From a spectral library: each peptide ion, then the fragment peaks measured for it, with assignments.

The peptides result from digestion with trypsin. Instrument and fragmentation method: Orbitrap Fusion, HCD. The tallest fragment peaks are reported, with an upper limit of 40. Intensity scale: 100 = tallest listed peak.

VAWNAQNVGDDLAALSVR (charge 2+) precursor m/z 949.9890
(159.091, 53.2) = imm W
(173.457, 10.9)
(173.466, 30.3)
(175.118, 18.4) = y1+
(183.149, 19.4)
(185.164, 9.6)
(197.128, 10.5)
(211.143, 12.8)
(213.087, 9.3)
(228.133, 10.2)
(230.113, 36.2)
(244.165, 9.5)
(280.165, 16.8)
(285.155, 12.1)
(298.117, 9.8)
(298.175, 16.8)
(301.129, 13.6) = int(WN)
(331.161, 9.8)
(361.219, 24.6) = y3+
(372.166, 14.3) = int(AWN)
(545.339, 14.3) = y5+
(616.376, 16.6) = y6+
(707.319, 10.8)
(729.462, 15.3) = y7+
(844.485, 15.6) = y8+
(872.464, 14.0)
(934.446, 17.2)
(959.509, 11.0) = y9+
(1016.534, 100.0) = y10+
(1094.548, 9.6)
(1104.550, 12.2)
(1115.604, 29.0) = y11+
(1118.052, 10.6)
(1229.644, 46.6) = y12+
(1299.652, 11.0)
(1340.683, 13.4) = y13-NH3+
(1341.684, 13.7) = y13-NH3+ 13C
(1357.700, 23.6) = y13+
(1428.731, 27.7) = y14+
(1542.788, 18.5) = y15+
Conf.: 0.99

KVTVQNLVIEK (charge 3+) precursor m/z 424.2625
(129.102, 61.1) = y1-H2O+
(130.086, 41.7) = y1-NH3+
(136.076, 20.6)
(141.102, 21.9)
(147.113, 54.8) = y1+
(157.097, 8.6)
(169.097, 63.6)
(173.128, 7.3) = int(VT-CO)
(173.464, 8.0)
(175.108, 14.9)
(185.165, 16.1) = int(LV-CO)
(199.180, 7.7)
(200.139, 6.2)
(201.123, 6.1) = int(VT)
(203.102, 8.8)
(213.160, 9.0) = int(LV)
(214.647, 27.9) = b4++
(215.139, 6.5) = int(IE-CO)
(226.118, 8.2)
(240.134, 6.5)
(243.134, 5.9) = int(IE)
(244.129, 7.7)
(258.145, 22.3) = y2-H2O+
(260.197, 40.9)
(276.155, 21.0) = y2+
(282.181, 26.9)
(329.218, 8.8) = b3+
(331.234, 19.9)
(389.239, 30.3) = y3+
(428.286, 100.0) = b4+
(433.303, 7.6)
(445.313, 8.4)
(488.307, 24.3) = y4+
(543.240, 6.5)
(556.344, 6.0) = b5+
(561.251, 8.4)
(565.264, 5.9)
(670.386, 10.3) = b6+
(724.313, 14.6)
(728.327, 11.9)
Conf.: 0.99

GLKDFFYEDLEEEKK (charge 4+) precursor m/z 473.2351
(157.133, 28.7)
(173.128, 34.5)
(173.465, 25.5)
(175.119, 25.4)
(177.102, 21.0)
(185.164, 23.1)
(187.107, 19.5)
(187.144, 18.4)
(199.180, 100.0)
(201.123, 43.9)
(215.139, 26.2)
(227.175, 38.4)
(229.118, 16.8)
(240.134, 20.8)
(243.134, 18.1)
(260.197, 17.0)
(265.118, 55.5)
(275.207, 40.5) = y2+
(293.113, 24.3)
(318.181, 41.5)
(340.691, 47.8)
(341.218, 24.2)
(452.236, 15.7)
(501.242, 18.7) = y8-H2O++
(516.233, 17.9)
(533.294, 29.6) = y4+
(561.302, 53.3) = b5+
(579.323, 44.4)
(587.387, 15.9)
(599.322, 17.5)
(617.350, 21.6)
(662.334, 44.9) = y5+
(708.370, 32.6) = b6+
(716.417, 78.0)
(726.389, 39.0)
(771.354, 15.4)
(775.417, 23.3) = y6+
(783.412, 48.7)
(890.443, 35.8) = y7+
(895.459, 16.1)
Conf.: 0.99

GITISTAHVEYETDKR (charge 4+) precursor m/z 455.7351
(147.113, 10.0)
(165.102, 19.7)
(171.113, 42.4) = b2+
(175.119, 25.1) = y1+
(187.144, 100.0)
(199.108, 13.6)
(200.139, 14.5)
(201.123, 31.8)
(205.137, 7.3)
(215.139, 11.6)
(229.118, 6.7)
(276.134, 7.6)
(303.214, 61.9) = y2+
(339.203, 7.2)
(356.242, 13.4)
(360.235, 13.3)
(369.188, 9.2)
(397.183, 18.2) = int(STAH)
(404.768, 30.8)
(452.287, 13.3)
(479.232, 7.4) = y12+++
(496.252, 12.5)
(498.267, 13.7)
(507.304, 15.7)
(519.289, 9.8) = y4+
(588.786, 17.0) = y9++
(624.304, 8.7) = y10++
(625.295, 9.9)
(648.331, 8.2) = y5+
(679.378, 14.4)
(693.393, 6.7)
(711.476, 65.8)
(718.344, 44.6) = y12++
(794.440, 6.4)
(811.394, 15.4) = y6+
(851.399, 6.4)
(855.413, 13.1)
(940.436, 32.1) = y7+
(1039.504, 27.5) = y8+
(1133.472, 9.7)
Conf.: 0.99

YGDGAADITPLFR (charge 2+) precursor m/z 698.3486
(129.102, 22.5)
(136.076, 100.0) = imm Y
(147.113, 20.7)
(171.113, 13.1)
(173.464, 12.9)
(175.119, 25.2) = y1+
(185.165, 15.5)
(187.144, 33.9)
(199.180, 24.0)
(201.123, 13.9)
(215.139, 23.8)
(219.149, 16.7)
(221.092, 12.1) = b2+
(227.175, 24.3)
(231.113, 12.4)
(233.165, 14.5)
(244.093, 11.4) = int(DGA)
(249.123, 38.1)
(259.108, 15.1)
(261.159, 12.2)
(277.118, 57.0)
(301.114, 12.1) = int(GDGA)
(318.181, 29.4)
(336.119, 13.0) = b3+
(358.176, 16.1)
(376.186, 32.8)
(532.324, 32.5) = y4+
(605.270, 26.4)
(633.371, 35.5) = y5+
(662.292, 79.5)
(746.455, 36.5) = y6+
(761.359, 36.2)
(861.481, 39.2) = y7+
(908.428, 41.7)
(932.517, 49.7) = y8+
(936.530, 16.4)
(968.445, 23.7)
(1021.510, 22.7)
(1060.575, 15.3) = y10+
(1071.543, 16.6)
Conf.: 0.85
Could also be: YGDGAADLTPLFR	0.10